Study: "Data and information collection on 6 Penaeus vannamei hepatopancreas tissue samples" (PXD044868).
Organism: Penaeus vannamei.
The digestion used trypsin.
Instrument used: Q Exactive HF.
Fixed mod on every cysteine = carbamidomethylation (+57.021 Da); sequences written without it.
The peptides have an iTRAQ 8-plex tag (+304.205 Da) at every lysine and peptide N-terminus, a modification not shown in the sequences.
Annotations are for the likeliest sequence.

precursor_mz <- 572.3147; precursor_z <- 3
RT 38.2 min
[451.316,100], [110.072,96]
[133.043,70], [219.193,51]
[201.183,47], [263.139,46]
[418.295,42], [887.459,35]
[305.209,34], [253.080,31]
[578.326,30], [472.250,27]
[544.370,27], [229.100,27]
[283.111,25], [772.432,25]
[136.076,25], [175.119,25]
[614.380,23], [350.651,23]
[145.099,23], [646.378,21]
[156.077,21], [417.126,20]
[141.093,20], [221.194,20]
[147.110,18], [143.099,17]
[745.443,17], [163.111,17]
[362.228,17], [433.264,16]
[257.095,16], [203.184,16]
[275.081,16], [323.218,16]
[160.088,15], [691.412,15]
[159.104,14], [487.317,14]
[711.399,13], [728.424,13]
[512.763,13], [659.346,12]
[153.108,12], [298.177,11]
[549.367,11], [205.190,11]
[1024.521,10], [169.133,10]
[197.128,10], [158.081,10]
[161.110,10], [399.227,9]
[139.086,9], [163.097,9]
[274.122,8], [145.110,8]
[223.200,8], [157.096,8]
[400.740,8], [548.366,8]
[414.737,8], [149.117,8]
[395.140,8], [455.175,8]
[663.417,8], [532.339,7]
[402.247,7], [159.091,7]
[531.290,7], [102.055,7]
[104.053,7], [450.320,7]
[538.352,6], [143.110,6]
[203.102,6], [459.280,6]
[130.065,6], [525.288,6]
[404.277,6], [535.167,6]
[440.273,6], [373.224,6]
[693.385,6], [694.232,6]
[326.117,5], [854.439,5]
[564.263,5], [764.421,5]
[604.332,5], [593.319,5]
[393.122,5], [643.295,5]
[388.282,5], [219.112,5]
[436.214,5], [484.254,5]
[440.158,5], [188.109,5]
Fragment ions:
175.119 → y(1) +R
402.247 → y(3) +NI
531.290 → y(4) +E
659.346 → y(5) +Q
772.432 → y(6) +L
887.459 → y(7) +D
1024.521 → y(8) +H
512.763 → y(8)^2+
418.295 → b(1) +I
578.326 → b(2) +C
691.412 → b(3) +I
414.737 → b(4)^2+ +H
472.250 → b(5)^2+ +D
663.417 → a(3)
102.055 → imm E
110.072 → imm H
133.043 → imm C(cam)
Proposed peptide: ICIHDLQENIR
Match probability: 99%
Modified residues: only the fixed ones | Theoretical neutral mass: 1713.9139 Da | Explained intensity: 27% | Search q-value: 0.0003 | Organism: Penaeus vannamei | Neutral mass: 1713.922 Da | Order taken from the database: N9-I10